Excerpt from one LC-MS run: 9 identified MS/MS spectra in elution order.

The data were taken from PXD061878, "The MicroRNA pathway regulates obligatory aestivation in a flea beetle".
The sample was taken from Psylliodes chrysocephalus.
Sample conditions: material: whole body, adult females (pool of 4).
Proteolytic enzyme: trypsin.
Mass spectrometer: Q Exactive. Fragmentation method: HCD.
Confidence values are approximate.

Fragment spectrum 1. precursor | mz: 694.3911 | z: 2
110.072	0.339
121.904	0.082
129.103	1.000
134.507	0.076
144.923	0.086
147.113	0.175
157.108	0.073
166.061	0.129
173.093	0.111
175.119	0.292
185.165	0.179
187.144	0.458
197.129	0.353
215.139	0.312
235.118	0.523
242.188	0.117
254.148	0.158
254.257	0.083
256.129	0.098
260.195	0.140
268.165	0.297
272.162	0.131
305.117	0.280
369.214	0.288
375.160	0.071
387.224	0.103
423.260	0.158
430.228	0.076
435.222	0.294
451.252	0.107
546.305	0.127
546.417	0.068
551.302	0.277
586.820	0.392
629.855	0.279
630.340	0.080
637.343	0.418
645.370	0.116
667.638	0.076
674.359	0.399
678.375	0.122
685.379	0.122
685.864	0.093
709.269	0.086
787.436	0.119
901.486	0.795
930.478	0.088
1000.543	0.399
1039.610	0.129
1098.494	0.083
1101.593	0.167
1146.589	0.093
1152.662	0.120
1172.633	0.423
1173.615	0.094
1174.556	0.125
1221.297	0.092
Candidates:
  ITATVNIQENKR isolated at M+1 (99%)
Peak identities:
175.119	y1 +R
546.305	y4 +ENK
674.359	y5 +Q
787.436	y6 +I
901.486	y7 +N
451.252	y7²⁺
1000.543	y8 +V
1101.593	y9 +T
551.302	y9²⁺
1172.633	y10 +A
586.820	y10²⁺
637.343	y11²⁺ +T
215.139	b2 +IT
387.224	b4 +AT
157.108	y1-H2O
197.129	b2-H2O
268.165	b3-H2O
369.214	b4-H2O
187.144	a2
685.379	prec-NH3²⁺
173.093	int TA
254.148	int ATV-H2O
272.162	int ATV

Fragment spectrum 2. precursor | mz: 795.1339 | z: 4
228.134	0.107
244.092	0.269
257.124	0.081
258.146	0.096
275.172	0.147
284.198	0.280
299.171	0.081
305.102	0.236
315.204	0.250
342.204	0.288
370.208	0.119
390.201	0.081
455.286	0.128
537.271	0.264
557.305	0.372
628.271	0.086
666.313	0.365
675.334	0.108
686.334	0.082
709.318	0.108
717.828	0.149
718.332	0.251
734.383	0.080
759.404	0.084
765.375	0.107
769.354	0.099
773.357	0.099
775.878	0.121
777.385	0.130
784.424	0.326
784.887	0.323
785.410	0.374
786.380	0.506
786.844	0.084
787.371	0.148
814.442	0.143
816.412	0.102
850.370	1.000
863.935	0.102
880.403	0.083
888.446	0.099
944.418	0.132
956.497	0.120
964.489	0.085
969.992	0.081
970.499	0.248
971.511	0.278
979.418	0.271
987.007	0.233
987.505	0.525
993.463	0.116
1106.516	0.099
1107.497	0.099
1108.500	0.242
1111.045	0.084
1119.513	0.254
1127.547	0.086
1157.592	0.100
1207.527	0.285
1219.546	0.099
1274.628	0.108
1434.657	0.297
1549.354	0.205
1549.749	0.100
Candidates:
  LVELSTGGGAAPTTETQQPTQDNNVEFDQK isolated at M+2 (90%)
Peak identities:
275.172	y2 +QK
390.201	y3 +D
537.271	y4 +F
666.313	y5 +E
765.375	y6 +V
993.463	y8 +NN
1108.500	y9 +D
1434.657	y12 +PTQ
717.828	y12²⁺
342.204	b3 +LVE
455.286	b4 +L
814.442	b9
956.497	b11 +AA
258.146	y2-NH3
1219.546	y10-NH3
709.318	y12-NH3²⁺
773.357	y13-NH3²⁺
257.124	int GGAA
718.332	y12²⁺ iso1

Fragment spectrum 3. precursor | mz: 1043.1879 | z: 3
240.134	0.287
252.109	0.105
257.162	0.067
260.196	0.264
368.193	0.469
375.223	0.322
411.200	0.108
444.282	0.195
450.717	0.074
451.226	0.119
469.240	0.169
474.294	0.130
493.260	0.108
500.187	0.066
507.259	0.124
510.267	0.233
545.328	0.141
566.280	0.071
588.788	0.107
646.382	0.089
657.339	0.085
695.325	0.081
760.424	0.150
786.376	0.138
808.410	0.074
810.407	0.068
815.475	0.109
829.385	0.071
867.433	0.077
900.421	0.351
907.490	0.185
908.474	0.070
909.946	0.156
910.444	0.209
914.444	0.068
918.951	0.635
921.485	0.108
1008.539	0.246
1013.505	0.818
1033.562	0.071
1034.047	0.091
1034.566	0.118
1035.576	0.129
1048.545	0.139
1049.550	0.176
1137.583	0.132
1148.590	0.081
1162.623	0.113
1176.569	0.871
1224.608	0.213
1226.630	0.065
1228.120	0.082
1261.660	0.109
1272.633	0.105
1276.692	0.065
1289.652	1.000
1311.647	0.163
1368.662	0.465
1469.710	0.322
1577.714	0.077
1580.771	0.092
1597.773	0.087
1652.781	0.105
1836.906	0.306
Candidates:
  VSSHVFENIYIPAAQTGSSETFNTAVDIK isolated at M+2 (99%)
Peak identities:
260.196	y2 +IK
375.223	y3 +D
474.294	y4 +V
545.328	y5 +A
646.382	y6 +T
760.424	y7 +N
907.490	y8 +F
1008.539	y9 +T
1137.583	y10 +E
1224.608	y11 +S
1311.647	y12 +S
1368.662	y13 +G
1469.710	y14 +T
1597.773	y15 +Q
1836.906	y18 +PAA
918.951	y18²⁺
411.200	b4
510.267	b5 +V
657.339	b6 +F
786.376	b7 +E
900.421	b8 +N
450.717	b8²⁺
1013.505	b9 +I
507.259	b9²⁺
1176.569	b10 +Y
588.788	b10²⁺
1289.652	b11 +I
909.946	y18-H2O²⁺
910.444	y18-NH3²⁺
1272.633	b11-NH3
1261.660	a11
240.134	int PAA
368.193	int PAAQ
469.240	int PAAQT

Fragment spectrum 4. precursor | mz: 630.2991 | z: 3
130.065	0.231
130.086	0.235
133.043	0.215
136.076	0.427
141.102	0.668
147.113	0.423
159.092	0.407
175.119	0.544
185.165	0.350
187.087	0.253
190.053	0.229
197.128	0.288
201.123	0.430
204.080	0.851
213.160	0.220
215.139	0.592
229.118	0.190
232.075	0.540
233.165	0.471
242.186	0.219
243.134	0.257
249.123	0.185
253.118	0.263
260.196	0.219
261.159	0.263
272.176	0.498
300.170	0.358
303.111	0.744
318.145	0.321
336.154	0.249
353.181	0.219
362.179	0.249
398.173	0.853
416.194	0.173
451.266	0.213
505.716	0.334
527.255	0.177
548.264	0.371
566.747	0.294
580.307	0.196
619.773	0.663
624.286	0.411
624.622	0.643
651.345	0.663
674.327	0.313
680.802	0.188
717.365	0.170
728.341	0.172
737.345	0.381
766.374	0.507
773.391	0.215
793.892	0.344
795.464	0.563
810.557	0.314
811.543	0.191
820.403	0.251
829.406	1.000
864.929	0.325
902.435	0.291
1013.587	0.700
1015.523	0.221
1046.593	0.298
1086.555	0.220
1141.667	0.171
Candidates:
  C(cam)AALILDASGLDAELYR + a calcium ion in place of two protons (+37.947 Da) (site open) (90%)
Peak identities:
175.119	y1 +R
451.266	y3 +LY
580.307	y4 +E
651.345	y5 +A
766.374	y6 +D
680.802	y12²⁺
737.345	y13²⁺ +I
793.892	y14²⁺ +L
829.406	y15²⁺ +A
864.929	y16²⁺ +A
232.075	b2 +C(cam)A
303.111	b3 +A
416.194	b4 +L
728.341	y13-H2O²⁺
820.403	y15-H2O²⁺
133.043	a1
204.080	a2
624.286	prec-H2O³⁺
624.622	prec-NH3³⁺
136.076	immonium Y

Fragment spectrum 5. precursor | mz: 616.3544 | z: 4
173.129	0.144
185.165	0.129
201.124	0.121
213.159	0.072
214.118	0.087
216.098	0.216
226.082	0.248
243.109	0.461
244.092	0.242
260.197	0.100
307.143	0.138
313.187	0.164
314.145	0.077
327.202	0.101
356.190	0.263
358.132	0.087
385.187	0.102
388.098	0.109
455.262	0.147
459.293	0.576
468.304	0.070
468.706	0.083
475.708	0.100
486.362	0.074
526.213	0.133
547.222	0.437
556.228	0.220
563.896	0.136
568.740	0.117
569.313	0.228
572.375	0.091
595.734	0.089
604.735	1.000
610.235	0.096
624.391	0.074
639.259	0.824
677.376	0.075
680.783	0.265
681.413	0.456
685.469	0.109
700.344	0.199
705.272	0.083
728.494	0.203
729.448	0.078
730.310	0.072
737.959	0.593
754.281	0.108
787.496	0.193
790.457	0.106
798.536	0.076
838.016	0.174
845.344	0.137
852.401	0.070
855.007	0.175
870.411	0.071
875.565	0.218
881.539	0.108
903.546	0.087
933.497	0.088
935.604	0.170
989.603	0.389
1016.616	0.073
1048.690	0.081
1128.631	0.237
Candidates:
  NQLVNMSTVLNQAIHIIIPSKK isolated at M+1 (99%)
Peak identities:
459.293	y4
572.375	y5 +I
685.469	y6 +I
798.536	y7 +I
935.604	y8 +H
468.304	y8²⁺
1048.690	y9 +I
624.391	y11²⁺ +QA
681.413	y12²⁺ +N
737.959	y13²⁺ +L
787.496	y14²⁺ +V
838.016	y15²⁺ +T
881.539	y16²⁺ +S
243.109	b2 +NQ
356.190	b3 +L
455.262	b4 +V
569.313	b5 +N
700.344	b6 +M
729.448	y13-NH3²⁺
226.082	b2-NH3
870.411	b8-H2O
313.187	int QAI
314.145	int NQA
327.202	int LVN

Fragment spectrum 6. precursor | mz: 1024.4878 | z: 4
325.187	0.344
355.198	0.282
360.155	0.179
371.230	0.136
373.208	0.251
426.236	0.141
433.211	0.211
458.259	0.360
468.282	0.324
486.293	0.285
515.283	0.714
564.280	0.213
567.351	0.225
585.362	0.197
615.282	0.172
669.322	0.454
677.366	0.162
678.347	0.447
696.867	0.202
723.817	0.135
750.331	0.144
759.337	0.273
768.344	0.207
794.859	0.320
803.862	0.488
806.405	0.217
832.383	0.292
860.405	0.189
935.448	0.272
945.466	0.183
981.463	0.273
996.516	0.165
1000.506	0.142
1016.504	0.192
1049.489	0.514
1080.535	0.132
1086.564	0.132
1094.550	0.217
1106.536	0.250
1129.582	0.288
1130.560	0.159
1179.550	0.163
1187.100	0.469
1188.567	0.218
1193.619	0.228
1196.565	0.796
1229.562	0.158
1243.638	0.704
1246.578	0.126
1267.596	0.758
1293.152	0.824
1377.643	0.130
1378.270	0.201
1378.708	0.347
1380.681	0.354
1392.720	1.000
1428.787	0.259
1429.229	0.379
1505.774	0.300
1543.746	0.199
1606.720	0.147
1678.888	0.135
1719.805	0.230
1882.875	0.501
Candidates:
  ETFPNATDRDVMSAALYPQVTNEYLAFNEQYGPVDK isolated at M+1 (90%)
Peak identities:
458.259	y4
515.283	y5 +G
678.347	y6 +Y
806.405	y7 +Q
935.448	y8 +E
1049.489	y9 +N
1196.565	y10 +F
1267.596	y11 +A
1380.681	y12 +L
1543.746	y13 +Y
1106.536	y19²⁺
1246.578	b11
768.344	b14²⁺ +MSA
1606.720	b15 +A
803.862	b15²⁺
1719.805	b16 +L
860.405	b16²⁺
1882.875	b17 +Y
360.155	b3-H2O
615.282	b11-NH3²⁺
723.817	b13-H2O²⁺
759.337	b14-H2O²⁺
794.859	b15-H2O²⁺
981.463	b18-H2O²⁺
325.187	int PQV
426.236	int PQVT
669.322	int PQVTNE

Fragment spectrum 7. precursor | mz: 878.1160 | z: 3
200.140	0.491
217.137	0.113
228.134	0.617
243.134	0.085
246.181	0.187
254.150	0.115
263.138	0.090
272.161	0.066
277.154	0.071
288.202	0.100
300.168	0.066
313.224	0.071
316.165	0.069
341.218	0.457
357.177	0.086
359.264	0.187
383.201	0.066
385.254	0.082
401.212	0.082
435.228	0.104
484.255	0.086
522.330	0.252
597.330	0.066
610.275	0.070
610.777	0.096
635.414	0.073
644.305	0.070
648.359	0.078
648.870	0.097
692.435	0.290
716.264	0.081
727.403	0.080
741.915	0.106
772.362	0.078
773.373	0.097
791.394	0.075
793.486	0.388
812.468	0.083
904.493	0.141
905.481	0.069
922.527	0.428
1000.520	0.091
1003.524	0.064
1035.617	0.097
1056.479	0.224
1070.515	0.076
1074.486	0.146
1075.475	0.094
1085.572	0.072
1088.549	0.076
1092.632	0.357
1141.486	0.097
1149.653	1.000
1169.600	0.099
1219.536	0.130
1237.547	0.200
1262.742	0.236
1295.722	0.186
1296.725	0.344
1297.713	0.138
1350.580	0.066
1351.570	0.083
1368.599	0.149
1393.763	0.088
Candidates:
  NLIN(deam)GMGASGGTYMIGGLETGLYLVK isolated at M+2 (90%)
Peak identities:
246.181	y2 +VK
359.264	y3 +L
522.330	y4 +Y
635.414	y5 +L
692.435	y6 +G
793.486	y7 +T
922.527	y8 +E
1035.617	y9 +L
1092.632	y10 +G
1149.653	y11 +G
1262.742	y12 +I
1393.763	y13 +M
228.134	b2 +NL
341.218	b3 +I
644.305	b6 +N(deam)GM
772.362	b8 +GA
1074.486	b12
1237.547	b13 +Y
1368.599	b14 +M
905.481	y8-NH3
1056.479	b12-H2O
1219.536	b13-H2O
1350.580	b14-H2O
1351.570	b14-NH3
200.140	a2
313.224	a3
243.134	int LE
254.150	int TGL-H2O
272.161	int TGL
277.154	int LY
357.177	int GGLE

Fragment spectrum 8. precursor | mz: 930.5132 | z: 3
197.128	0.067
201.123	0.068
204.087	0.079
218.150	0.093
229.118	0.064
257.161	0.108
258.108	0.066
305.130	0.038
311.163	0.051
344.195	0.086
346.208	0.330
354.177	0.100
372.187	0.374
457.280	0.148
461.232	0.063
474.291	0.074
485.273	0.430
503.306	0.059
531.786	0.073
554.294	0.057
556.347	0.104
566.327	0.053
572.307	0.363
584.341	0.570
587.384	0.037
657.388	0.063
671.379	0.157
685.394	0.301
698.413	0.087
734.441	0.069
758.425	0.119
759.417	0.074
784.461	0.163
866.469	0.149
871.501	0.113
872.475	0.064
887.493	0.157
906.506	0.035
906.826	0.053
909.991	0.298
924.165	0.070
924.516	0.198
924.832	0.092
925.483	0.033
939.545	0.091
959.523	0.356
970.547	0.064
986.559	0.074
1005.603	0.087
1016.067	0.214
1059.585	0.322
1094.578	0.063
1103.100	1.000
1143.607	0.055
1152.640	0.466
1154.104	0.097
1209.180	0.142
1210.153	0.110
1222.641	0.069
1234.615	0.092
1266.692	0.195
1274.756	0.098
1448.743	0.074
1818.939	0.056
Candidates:
  AGKDLVSSLVSGLLTIGDRFGGALDGAAK isolated at M+1 (99%)
Peak identities:
218.150	y2 +AK
346.208	y4 +GA
461.232	y5 +D
531.786	y11²⁺
1234.615	y13 +GD
1448.743	y15 +TI
866.469	y18²⁺ +GLL
909.991	y19²⁺ +S
959.523	y20²⁺ +V
1016.067	y21²⁺ +L
1059.585	y22²⁺ +S
1103.100	y23²⁺ +S
1152.640	y24²⁺ +V
1209.180	y25²⁺ +L
1266.692	y26²⁺ +D
887.493	y27³⁺ +K
906.506	y28³⁺ +G
257.161	b3 +AGK
372.187	b4 +D
485.273	b5 +L
584.341	b6 +V
671.379	b7 +S
871.501	b9 +SL
970.547	b10 +V
201.123	y2-NH3
1094.578	y23-NH3²⁺
1143.607	y24-H2O²⁺
354.177	b4-H2O
566.327	b6-H2O
344.195	a4
457.280	a5
556.347	a6
924.165	prec-H2O³⁺
924.516	prec-NH3³⁺
229.118	int DL

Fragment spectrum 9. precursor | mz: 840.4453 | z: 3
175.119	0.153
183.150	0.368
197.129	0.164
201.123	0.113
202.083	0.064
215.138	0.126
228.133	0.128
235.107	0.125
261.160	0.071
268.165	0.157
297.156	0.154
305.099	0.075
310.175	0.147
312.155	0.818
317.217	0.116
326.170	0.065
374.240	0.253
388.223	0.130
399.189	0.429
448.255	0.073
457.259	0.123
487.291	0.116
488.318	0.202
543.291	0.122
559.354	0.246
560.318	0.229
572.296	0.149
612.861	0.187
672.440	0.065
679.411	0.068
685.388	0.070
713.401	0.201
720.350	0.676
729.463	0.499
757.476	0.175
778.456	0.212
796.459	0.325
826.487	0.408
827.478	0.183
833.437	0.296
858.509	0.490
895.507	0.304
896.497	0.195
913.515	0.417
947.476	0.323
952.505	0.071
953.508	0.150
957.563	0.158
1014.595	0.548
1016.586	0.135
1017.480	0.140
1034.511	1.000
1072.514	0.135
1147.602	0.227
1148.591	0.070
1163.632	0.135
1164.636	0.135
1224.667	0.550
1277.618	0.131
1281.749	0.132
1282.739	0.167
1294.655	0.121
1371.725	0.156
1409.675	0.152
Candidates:
  FPAQVGLISPVDFLSNIC(cam)WGGIK isolated at M+1 (98%)
Peak identities:
317.217	y3 +GIK
374.240	y4 +G
560.318	y5 +W
720.350	y6 +C(cam)
833.437	y7 +I
947.476	y8 +N
1034.511	y9 +S
1147.602	y10 +L
1294.655	y11 +F
1409.675	y12 +D
543.291	b5
713.401	b7 +GL
826.487	b8 +I
913.515	b9 +S
1224.667	b12 +PVD
1371.725	b13 +F
1017.480	y9-NH3
1277.618	y11-NH3
895.507	b9-H2O
896.497	b9-NH3
197.129	int PV
201.123	int IS
202.083	int SN
228.133	int QV
261.160	int FL
297.156	int PAQ
312.155	int PVD
399.189	int SPVD